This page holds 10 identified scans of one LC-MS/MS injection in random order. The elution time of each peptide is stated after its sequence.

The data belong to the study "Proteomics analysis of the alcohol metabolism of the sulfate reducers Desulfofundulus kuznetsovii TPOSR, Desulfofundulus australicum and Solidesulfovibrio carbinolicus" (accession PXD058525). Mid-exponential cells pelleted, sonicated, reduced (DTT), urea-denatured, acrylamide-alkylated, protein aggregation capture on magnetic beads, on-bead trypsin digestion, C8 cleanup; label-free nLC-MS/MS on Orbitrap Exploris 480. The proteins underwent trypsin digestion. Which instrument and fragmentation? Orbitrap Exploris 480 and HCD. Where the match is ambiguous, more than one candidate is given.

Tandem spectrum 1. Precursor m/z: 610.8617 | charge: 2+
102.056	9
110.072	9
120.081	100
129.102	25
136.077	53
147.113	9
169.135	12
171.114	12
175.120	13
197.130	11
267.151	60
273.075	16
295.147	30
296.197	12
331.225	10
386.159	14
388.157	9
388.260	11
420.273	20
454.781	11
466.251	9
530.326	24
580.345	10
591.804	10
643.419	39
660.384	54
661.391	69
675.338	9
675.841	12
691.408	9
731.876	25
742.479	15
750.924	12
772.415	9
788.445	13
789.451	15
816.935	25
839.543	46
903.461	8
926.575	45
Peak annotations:
147.113	y1
388.260	y4
530.326	y6
643.419	y7
742.479	y8
839.543	y9
420.273	y9^2
926.575	y10
295.147	b2
129.102	y1-18
454.781	y10-18^2
267.151	a2
169.135	int. PV-28
197.130	int. PV
120.081	imm. F
Call: FFSPVIAAGALK, 0.99
RT (min): 32.5

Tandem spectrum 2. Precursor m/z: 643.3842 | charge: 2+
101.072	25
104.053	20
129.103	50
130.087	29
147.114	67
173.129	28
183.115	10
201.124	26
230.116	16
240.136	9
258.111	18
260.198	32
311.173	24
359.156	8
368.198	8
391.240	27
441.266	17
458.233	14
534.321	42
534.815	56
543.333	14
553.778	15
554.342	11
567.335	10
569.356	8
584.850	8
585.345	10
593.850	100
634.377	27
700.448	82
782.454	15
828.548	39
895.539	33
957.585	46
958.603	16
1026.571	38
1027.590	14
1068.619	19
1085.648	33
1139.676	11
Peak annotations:
147.114	y1
260.198	y2
391.240	y3
700.448	y6
828.548	y7
957.585	y8
1085.648	y9
543.333	y9^2
593.850	y10^2
201.124	b2
458.233	b4
782.454	b7
895.539	b8
1026.571	b9
1139.676	b10
129.103	y1-18
130.087	y1-17
1068.619	y9-17
534.321	y9-18^2
534.815	y9-17^2
584.850	y10-18^2
585.345	y10-17^2
183.115	b2-18
311.173	b3-18
173.129	a2
634.377	precursor-18^2
230.116	int. TQ
258.111	int. QE
359.156	int. TQE
554.342	int. PVIMI
101.072	imm. Q
104.053	imm. M
Call: VTQEKPVIMIK, 0.99
RT (min): 15.6

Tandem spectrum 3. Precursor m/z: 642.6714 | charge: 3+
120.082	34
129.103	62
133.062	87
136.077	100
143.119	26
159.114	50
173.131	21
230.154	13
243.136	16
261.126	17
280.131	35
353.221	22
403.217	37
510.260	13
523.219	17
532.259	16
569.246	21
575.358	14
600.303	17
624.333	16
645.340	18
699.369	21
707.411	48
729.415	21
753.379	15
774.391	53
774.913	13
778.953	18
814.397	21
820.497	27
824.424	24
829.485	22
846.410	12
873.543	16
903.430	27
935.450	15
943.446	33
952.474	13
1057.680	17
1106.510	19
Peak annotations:
133.062	y1
280.131	y2
707.411	y6
820.497	y7
600.303	b5
699.369	b6
814.397	b7
943.446	b8
1106.510	b9
120.082	imm. F
136.077	imm. Y
Call: DQDKLVDEYLTKVVFN, 0.99
RT (min): 39.0

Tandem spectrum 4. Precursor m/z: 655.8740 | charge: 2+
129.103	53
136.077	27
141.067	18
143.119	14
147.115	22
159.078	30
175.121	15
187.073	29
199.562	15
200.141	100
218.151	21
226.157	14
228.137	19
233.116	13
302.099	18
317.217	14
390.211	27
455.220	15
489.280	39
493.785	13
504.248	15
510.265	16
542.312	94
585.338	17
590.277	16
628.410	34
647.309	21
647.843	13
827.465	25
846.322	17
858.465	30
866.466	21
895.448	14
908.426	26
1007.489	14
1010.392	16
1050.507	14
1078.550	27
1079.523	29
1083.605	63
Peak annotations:
147.115	y1
218.151	y2
628.410	y6
858.465	y8
493.785	y9^2
542.312	y10^2
228.137	b2
129.103	y1-18
200.141	a2
Call: NLPKDDPTLVAK, 0.99
RT (min): 13.8

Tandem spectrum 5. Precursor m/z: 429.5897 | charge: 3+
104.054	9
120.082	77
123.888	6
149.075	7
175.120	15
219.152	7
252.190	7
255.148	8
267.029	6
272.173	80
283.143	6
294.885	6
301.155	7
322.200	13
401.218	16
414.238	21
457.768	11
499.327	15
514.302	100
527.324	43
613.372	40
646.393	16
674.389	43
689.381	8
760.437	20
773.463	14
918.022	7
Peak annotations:
175.120	y1
272.173	y2
401.218	y3
514.302	y4
613.372	y5
760.437	y6
301.155	b3
414.238	b4
527.324	b5
674.389	b6
773.463	b7
255.148	y2-17
283.143	b3-18
499.327	a5
646.393	a6
120.082	imm. F
Call: KGDLLFVIEPR, 0.99
RT (min): 29.7

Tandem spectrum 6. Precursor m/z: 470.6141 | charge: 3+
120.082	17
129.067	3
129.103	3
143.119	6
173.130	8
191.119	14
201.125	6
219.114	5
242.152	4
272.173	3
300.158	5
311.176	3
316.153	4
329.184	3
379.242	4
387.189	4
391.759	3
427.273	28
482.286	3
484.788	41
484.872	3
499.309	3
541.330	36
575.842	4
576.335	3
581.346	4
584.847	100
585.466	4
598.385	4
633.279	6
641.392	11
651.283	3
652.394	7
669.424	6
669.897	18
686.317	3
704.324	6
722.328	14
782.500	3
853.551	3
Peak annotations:
272.173	y2
499.309	y4
598.385	y5
669.424	y6
782.500	y7
391.759	y7^2
853.551	y8
427.273	y8^2
484.788	y9^2
541.330	y10^2
584.847	y11^2
641.392	y12^2
669.897	y13^2
129.067	b2
242.152	b3
329.184	b4
482.286	y4-17
581.346	y5-17
652.394	y6-17
575.842	y11-18^2
576.335	y11-17^2
311.176	b4-18
173.130	int. LS-28
201.125	int. LS
300.158	int. LDA
316.153	int. SLD
387.189	int. SLDA
Call: AGLSLDALAVARPR, 0.99
RT (min): 27.7

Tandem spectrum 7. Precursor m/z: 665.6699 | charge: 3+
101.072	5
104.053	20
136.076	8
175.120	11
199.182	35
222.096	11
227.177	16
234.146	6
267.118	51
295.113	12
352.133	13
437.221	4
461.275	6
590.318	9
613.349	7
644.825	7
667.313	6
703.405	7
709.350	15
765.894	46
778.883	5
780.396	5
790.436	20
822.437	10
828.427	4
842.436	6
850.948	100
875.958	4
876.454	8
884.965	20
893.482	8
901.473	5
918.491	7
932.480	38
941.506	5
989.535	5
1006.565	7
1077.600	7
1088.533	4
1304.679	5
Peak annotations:
175.120	y1
613.349	y4
644.825	y9^2
709.350	y10^2
765.894	y11^2
822.437	y12^2
850.948	y13^2
932.480	y14^2
295.113	b2
352.133	b3
842.436	y13-17^2
267.118	a2
101.072	imm. Q
104.053	imm. M
136.076	imm. Y
Call: MYGILEEQFRDYFKR, 0.99
Another precursor seems to contribute: IILVDHSDLAQSLENLSK [z=3] - b2 227.177, y2 234.146, y4 461.275, y5 590.318, y6 703.405, y7 790.436, b8 893.482, y8 918.491, y9 989.535, b9 1006.565, b10 1077.600, y12 1304.679
RT (min): 34.5

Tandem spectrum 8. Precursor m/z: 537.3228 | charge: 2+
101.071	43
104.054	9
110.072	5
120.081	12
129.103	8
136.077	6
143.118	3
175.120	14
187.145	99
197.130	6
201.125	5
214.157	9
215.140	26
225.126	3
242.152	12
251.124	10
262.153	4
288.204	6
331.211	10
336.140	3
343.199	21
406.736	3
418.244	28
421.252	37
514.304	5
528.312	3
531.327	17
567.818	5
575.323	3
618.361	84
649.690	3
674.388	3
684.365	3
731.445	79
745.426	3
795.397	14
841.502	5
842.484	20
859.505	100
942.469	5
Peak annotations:
175.120	y1
331.211	y3
418.244	y4
531.327	y5
618.361	y6
731.445	y7
859.505	y8
215.140	b2
343.199	b3
514.304	y5-17
841.502	y8-18
842.484	y8-17
421.252	y8-18^2
197.130	b2-18
187.145	a2
528.312	precursor-18^2
201.125	int. LS
214.157	int. LQ-28
242.152	int. LQ
101.071	imm. Q
Call: TLQLSLSGVR, 0.99
RT (min): 26.6

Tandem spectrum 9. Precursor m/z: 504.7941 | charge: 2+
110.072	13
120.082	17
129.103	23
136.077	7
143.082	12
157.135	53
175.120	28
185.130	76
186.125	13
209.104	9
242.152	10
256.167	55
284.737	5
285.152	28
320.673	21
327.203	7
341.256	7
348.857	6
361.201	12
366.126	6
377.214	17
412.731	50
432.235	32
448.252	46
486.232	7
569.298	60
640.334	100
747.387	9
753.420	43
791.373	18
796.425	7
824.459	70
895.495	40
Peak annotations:
175.120	y1
361.201	y2
432.235	y3
569.298	y4
285.152	y4^2
640.334	y5
320.673	y5^2
753.420	y6
377.214	y6^2
824.459	y7
412.731	y7^2
895.495	y8
448.252	y8^2
185.130	b2
256.167	b3
157.135	a2
143.082	int. AA
209.104	int. AH
327.203	int. AALA
110.072	imm. H
Call: LAALAHAWR, 0.99
RT (min): 18.7

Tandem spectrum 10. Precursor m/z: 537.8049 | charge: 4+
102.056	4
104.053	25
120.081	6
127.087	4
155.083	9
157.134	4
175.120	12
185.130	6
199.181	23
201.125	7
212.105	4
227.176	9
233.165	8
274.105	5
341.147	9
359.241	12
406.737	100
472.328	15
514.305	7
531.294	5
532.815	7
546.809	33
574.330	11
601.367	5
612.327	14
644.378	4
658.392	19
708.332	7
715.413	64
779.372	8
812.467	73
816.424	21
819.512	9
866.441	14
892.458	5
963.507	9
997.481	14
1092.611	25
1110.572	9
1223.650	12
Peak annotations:
175.120	y1
359.241	y3
472.328	y4
601.367	y5
658.392	y6
715.413	y7
812.467	y8
406.737	y8^2
227.176	b2
819.512	b7
1092.611	b10
546.809	b10^2
1223.650	b11
612.327	b11^2
199.181	a2
127.087	int. PG-28
155.083	int. PG
157.134	int. IA-28
185.130	int. IA
212.105	int. PGG
274.105	int. SGE
341.147	int. PGGE
102.056	imm. E
104.053	imm. M
Call: IIKDHLVSGEMIPGGEIALR, 0.99
RT (min): 26.7